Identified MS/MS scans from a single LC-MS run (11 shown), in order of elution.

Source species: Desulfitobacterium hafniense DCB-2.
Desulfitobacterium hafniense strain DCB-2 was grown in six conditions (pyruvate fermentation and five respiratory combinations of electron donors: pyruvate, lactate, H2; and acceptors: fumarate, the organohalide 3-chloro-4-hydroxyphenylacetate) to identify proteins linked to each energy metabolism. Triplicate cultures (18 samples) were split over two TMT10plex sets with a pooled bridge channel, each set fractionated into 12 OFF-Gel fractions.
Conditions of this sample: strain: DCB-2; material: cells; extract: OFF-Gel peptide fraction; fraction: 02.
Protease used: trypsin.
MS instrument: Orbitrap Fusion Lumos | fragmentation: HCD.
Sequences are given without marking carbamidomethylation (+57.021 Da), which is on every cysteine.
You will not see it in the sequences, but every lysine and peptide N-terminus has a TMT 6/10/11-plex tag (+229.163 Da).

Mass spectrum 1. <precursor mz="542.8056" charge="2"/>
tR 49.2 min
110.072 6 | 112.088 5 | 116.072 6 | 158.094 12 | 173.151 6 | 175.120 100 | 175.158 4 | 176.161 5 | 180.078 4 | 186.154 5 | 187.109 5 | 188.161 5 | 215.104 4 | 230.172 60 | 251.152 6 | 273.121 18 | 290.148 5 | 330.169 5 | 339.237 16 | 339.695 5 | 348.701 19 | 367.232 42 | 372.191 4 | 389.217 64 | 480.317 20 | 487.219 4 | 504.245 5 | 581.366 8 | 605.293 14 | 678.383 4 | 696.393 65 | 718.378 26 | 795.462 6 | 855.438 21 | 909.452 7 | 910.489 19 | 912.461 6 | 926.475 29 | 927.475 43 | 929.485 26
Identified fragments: y1+ (175.120), y2+ (290.148), y3+ (389.217), y4+ (504.245), y5+ (605.293), y6+ (718.378), b1+ (367.232), b2+ (480.317), b3+ (581.366), b4+ (696.393), b4++ (348.701), b5+ (795.462), b6+ (910.489), y1-NH3+ (158.094), y2-NH3+ (273.121), y3-NH3+ (372.191), y4-NH3+ (487.219), b4-H2O+ (678.383), b4-H2O++ (339.695), a1+ (339.237), internal DV-CO (187.109), internal DV (215.104), internal LTD (330.169), imm(H) (110.072), imm(R-NH3) (112.088), cleaved tag (230.172)
Possible peptides:
* HLTDVDR (prob. 99%)
Residues the ladder does not order: none

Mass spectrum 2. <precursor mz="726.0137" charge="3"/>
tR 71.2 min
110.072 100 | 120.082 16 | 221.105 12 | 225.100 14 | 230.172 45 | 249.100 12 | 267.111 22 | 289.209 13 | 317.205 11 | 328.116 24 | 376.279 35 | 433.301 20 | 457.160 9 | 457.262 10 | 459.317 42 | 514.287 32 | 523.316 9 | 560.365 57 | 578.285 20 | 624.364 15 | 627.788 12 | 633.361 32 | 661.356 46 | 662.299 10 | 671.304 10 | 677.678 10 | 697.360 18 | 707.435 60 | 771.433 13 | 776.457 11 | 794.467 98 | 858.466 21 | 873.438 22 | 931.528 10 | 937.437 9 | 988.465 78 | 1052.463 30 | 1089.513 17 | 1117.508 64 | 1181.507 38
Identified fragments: y1+ (376.279), y2+ (523.316), y3+ (624.364), y4+ (771.433), y5+ (858.466), b1+ (317.205), b3+ (578.285), b6+ (937.437), b7+ (1052.463), b8+ (1181.507), y2-CH4SO+ (459.317), y3-CH4SO+ (560.365), y4-CH4SO+ (707.435), y5-CH4SO+ (794.467), y6-CH4SO+ (931.528), b3-CH4SO+ (514.287), b4-CH4SO+ (661.356), b6-CH4SO+ (873.438), b7-CH4SO+ (988.465), b8-CH4SO+ (1117.508), a1+ (289.209), internal PDD (328.116), internal PDDE (457.160), imm(H) (110.072), imm(F) (120.082), cleaved tag (230.172)
Possible peptides:
* SM(+15.99)NFPDDEHSFTM(+15.99)K (prob. 99%)
Residues the ladder does not order: M2-N3, F4-D6

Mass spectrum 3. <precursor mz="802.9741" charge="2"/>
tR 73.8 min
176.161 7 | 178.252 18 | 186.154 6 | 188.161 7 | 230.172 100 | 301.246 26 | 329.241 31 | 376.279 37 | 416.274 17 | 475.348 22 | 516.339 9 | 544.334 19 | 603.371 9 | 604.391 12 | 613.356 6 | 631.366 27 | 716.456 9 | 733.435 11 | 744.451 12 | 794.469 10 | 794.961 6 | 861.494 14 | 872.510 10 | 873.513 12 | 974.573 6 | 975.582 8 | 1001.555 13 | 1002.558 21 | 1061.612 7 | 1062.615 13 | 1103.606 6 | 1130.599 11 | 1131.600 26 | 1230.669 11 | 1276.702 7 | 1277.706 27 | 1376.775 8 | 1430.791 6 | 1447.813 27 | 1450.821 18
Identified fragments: y1+ (376.279), y2+ (475.348), y3+ (604.391), y4+ (733.435), y5+ (861.494), y6+ (974.573), y7+ (1061.612), y9+ (1276.702), b1+ (329.241), b2+ (416.274), b3+ (544.334), b4+ (631.366), b5+ (744.451), b6+ (872.510), b7+ (1001.555), b8+ (1130.599), b4-H2O+ (613.356), a1+ (301.246), a3+ (516.339), a4+ (603.371), a5+ (716.456), cleaved tag (230.172), y6+ 13C (975.582)
Possible peptides:
* VSQSIQEEVK (prob. 99%)
Residues the ladder does not order: none

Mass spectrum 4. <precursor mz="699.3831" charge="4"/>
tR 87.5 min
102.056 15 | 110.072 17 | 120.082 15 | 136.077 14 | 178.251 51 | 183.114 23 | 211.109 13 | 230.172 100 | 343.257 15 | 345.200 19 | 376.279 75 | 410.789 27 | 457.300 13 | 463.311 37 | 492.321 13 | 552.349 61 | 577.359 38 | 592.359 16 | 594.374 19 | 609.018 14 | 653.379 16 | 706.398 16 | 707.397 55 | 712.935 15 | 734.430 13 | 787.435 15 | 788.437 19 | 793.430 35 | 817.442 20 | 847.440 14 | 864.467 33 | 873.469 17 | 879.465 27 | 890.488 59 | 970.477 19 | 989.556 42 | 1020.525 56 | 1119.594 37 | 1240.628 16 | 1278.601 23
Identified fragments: y1+ (376.279), y4++ (492.321), y6++ (592.359), y9++ (712.935), y12+++ (609.018), y17+++ (817.442), b1+ (345.200), b6+ (970.477), imm(E) (102.056), imm(F) (120.082), imm(Y) (136.077), cleaved tag (230.172)
Possible peptides:
* DLYSFDRDEAGLAESYKK (prob. 90%)
Residues the ladder does not order: L2-D6, R7-E9, A10-L12, A13-E14, S15-K17

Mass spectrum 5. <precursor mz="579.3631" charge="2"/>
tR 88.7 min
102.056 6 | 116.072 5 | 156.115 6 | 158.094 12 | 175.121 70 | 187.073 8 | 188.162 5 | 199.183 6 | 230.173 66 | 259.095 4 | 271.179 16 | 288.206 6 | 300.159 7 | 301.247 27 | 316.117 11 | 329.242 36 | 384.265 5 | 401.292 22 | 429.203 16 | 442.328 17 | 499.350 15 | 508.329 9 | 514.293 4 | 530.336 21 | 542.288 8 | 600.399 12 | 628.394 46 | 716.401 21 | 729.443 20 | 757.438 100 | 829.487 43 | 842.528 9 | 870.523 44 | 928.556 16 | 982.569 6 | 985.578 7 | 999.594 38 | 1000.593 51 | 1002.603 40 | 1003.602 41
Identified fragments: y1+ (175.121), y2+ (288.206), y3+ (401.292), y4+ (530.336), y6+ (716.401), y7+ (829.487), b1+ (329.242), b2+ (442.328), b3+ (499.350), b4+ (628.394), b5+ (757.438), b6+ (870.523), y1-NH3+ (158.094), y2-NH3+ (271.179), y3-NH3+ (384.265), a1+ (301.247), a4+ (600.399), a5+ (729.443), a6+ (842.528), internal GE (187.073), internal EE (259.095), internal LGE (300.159), internal GEE (316.117), internal LGEE (429.203), imm(E) (102.056), cleaved tag (230.173)
Possible peptides:
* VLGEELIR (prob. 99%)
Residues the ladder does not order: none

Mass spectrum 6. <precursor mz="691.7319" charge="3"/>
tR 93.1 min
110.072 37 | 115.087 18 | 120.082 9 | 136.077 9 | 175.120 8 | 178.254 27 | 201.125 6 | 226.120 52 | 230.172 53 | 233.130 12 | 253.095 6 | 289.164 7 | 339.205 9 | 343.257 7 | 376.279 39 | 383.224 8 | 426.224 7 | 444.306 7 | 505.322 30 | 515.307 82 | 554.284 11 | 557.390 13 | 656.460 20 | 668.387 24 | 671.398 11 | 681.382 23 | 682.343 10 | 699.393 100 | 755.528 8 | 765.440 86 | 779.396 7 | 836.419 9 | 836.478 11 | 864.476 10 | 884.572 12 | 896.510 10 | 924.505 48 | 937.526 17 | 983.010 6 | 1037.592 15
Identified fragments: y1+ (376.279), y2+ (505.322), y3+ (668.387), y4+ (765.440), y4++ (383.224), y5+ (836.478), y6+ (937.526), b1+ (343.257), b3+ (515.307), b5+ (699.393), b7+ (924.505), b8+ (1037.592), b5-H2O+ (681.382), a5+ (671.398), a7+ (896.510), internal VT (201.125), internal PQ (226.120), internal PQL (339.205), imm(Y) (136.077), cleaved tag (230.172)
Possible peptides:
* LGDPSPQLVTAPYEK (prob. 99%)
Residues the ladder does not order: G2-D3, P4-S5, P6-Q7

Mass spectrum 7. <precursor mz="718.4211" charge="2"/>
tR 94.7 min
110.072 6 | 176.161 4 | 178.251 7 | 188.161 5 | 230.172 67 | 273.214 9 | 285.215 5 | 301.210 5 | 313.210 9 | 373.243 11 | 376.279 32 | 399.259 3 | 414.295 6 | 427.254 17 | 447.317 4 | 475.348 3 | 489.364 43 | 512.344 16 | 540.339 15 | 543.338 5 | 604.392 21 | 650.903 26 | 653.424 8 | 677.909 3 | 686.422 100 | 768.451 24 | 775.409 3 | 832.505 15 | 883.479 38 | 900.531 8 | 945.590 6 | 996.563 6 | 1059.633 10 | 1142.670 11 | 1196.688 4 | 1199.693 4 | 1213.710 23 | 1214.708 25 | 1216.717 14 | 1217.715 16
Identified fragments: y1+ (376.279), y2+ (489.364), y3+ (604.392), y5+ (832.505), y6+ (945.590), y7+ (1059.633), b2-CH4SO+ (427.254), b3-CH4SO+ (540.339), b4-CH4SO+ (653.424), b5-CH4SO+ (768.451), b6-CH4SO+ (883.479), b7-CH4SO+ (996.563), p-CH4SO++ (686.422), cleaved tag (230.172)
Possible peptides:
* M(+15.99)NILDDLK (prob. 99%)
Residues the ladder does not order: L4-D5

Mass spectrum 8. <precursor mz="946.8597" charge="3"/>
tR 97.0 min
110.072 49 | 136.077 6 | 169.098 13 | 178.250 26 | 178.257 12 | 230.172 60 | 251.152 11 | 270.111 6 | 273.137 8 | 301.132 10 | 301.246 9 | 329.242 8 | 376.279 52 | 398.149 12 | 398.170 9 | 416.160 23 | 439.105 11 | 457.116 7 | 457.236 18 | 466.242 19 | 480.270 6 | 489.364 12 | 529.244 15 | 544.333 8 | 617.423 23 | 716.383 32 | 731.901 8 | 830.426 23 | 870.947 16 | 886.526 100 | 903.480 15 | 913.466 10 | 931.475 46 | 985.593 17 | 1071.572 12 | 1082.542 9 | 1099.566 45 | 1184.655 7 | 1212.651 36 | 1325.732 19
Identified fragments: y1+ (376.279), y2+ (489.364), y3+ (617.423), y6+ (886.526), y7+ (985.593), b1+ (329.242), b3+ (544.333), b5+ (716.383), b6+ (830.426), b7+ (931.475), b9+ (1099.566), b10+ (1212.651), b11+ (1325.732), b12++ (731.901), b14++ (870.947), b7-H2O+ (913.466), b9-NH3+ (1082.542), a1+ (301.246), a7+ (903.480), a9+ (1071.572), a10+ (1184.655), internal PA (169.098), internal IH (251.152), internal PGD (270.111), internal HY-CO (273.137), internal HY (301.132), internal PGDQ (398.170), internal HYD (416.160), internal IHYD (529.244), imm(H) (110.072), imm(Y) (136.077), cleaved tag (230.172)
Possible peptides:
* VNTGDNTPAIIHYDIVPGDQLK (prob. 99%)
Residues the ladder does not order: N2-T3, G4-D5, P8-A9, Y13-D14, P17-D19

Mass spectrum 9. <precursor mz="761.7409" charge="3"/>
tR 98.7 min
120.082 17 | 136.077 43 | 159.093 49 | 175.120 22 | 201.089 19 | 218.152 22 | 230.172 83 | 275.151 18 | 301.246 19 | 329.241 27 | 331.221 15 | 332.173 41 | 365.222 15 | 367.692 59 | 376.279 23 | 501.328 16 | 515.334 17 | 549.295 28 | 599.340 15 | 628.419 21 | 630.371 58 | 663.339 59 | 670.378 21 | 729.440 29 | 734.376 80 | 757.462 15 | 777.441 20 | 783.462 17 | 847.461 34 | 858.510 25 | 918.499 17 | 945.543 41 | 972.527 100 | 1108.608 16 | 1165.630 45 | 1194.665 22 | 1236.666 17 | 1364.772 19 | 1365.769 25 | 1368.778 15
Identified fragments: y1+ (175.120), y4+ (515.334), y5+ (628.419), y6+ (757.462), y7+ (858.510), y8+ (945.543), y9+ (1108.608), y10+ (1165.630), y11+ (1236.666), b1+ (331.221), b3+ (549.295), b4+ (663.339), b5+ (734.376), b6+ (847.461), b7+ (918.499), b4-CH4SO+ (599.340), b5-CH4SO+ (670.378), b6-CH4SO+ (783.462), imm(Y) (136.077), cleaved tag (230.172)
Possible peptides:
* TAM(+15.99)NALAEAGYSTEIINIR (prob. 99%)
Residues the ladder does not order: A2-M3, I16-I18

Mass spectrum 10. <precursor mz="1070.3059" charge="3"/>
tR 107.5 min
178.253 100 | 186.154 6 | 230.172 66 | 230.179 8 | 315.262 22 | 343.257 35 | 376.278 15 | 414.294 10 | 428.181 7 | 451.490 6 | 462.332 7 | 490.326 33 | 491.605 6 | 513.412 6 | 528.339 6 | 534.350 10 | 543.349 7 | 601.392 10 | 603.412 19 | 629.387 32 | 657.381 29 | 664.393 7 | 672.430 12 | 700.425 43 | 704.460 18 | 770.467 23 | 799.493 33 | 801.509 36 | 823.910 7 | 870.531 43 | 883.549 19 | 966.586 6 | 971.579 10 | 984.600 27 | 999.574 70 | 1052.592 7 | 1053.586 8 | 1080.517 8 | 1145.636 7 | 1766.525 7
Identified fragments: y1+ (376.278), y3+ (534.350), y5+ (704.460), y6+ (801.509), y9++ (672.430), b1+ (343.257), b2+ (414.294), b3+ (528.339), b4+ (657.381), b5+ (770.467), b6+ (883.549), b7+ (984.600), b7-H2O+ (966.586), a1+ (315.262), a4+ (629.387), internal PSGGE (428.181), internal GQK (543.349), cleaved tag (230.172)
Possible peptides:
* LANELLTPSGGEILIDGQKPGIGTK (prob. 99%)
Residues the ladder does not order: P8-D16, G17-K19, G21-I22, G23-T24

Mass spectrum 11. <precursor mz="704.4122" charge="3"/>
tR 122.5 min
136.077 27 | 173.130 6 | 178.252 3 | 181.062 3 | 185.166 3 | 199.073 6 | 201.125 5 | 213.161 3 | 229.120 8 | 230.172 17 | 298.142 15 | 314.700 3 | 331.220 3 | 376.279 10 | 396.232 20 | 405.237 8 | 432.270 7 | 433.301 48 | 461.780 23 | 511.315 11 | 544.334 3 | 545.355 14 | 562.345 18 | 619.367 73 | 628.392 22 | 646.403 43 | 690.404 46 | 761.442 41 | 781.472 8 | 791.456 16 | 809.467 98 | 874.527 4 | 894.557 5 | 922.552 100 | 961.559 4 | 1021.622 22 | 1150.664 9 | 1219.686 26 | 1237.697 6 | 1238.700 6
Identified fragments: y1+ (376.279), y2+ (433.301), y3+ (562.345), y4+ (619.367), y5+ (690.404), y6+ (761.442), y7+ (874.527), y8+ (961.559), b1+ (331.220), b2+ (432.270), b3+ (545.355), b4+ (646.403), b5+ (809.467), b6+ (922.552), b7+ (1021.622), b8+ (1150.664), b9+ (1237.697), y3-H2O+ (544.334), b4-H2O+ (628.392), b5-H2O+ (791.456), b9-H2O+ (1219.686), a5+ (781.472), a6+ (894.557), internal SI-CO (173.130), internal LV-CO (185.166), internal SI (201.125), internal LV (213.161), internal VE (229.120), imm(Y) (136.077), cleaved tag (230.172), b9+ 13C (1238.700)
Possible peptides:
* TTITYLVESIAAGEGK (prob. 99%)
Residues the ladder does not order: none